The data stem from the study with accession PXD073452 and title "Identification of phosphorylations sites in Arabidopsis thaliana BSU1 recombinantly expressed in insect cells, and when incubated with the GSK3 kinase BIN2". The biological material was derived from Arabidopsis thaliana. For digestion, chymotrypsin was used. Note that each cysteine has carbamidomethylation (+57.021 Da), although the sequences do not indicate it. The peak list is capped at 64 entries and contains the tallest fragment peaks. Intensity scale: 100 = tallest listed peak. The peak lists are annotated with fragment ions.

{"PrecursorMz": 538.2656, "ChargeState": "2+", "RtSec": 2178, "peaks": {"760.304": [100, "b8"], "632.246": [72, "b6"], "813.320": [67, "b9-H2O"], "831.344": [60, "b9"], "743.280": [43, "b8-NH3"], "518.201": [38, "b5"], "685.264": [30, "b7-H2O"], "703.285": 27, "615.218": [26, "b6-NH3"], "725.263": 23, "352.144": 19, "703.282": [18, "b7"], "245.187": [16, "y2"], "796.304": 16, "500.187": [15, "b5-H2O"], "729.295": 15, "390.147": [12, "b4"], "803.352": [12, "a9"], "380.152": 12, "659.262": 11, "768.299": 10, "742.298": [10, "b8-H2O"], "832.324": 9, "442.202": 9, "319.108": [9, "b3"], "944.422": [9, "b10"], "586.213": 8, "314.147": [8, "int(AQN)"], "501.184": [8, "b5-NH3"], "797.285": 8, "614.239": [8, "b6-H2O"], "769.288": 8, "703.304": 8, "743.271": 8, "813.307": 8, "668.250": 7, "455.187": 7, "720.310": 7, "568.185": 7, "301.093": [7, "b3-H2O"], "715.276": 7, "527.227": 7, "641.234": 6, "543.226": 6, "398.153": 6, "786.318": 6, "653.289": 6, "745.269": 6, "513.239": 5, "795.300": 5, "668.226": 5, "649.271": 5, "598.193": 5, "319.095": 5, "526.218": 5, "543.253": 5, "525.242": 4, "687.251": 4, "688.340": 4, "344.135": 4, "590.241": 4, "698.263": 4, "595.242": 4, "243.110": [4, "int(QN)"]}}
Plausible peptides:
1. CGTAQNAGAIL: very high
Monoisotopic mass: 1074.5128 Da | Mass error: +3.6 ppm | Backbone bonds with an ion: 8 of 10 | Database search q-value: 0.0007 | Measured neutral mass: 1074.517 Da | Stretches of unproven order: C1-T3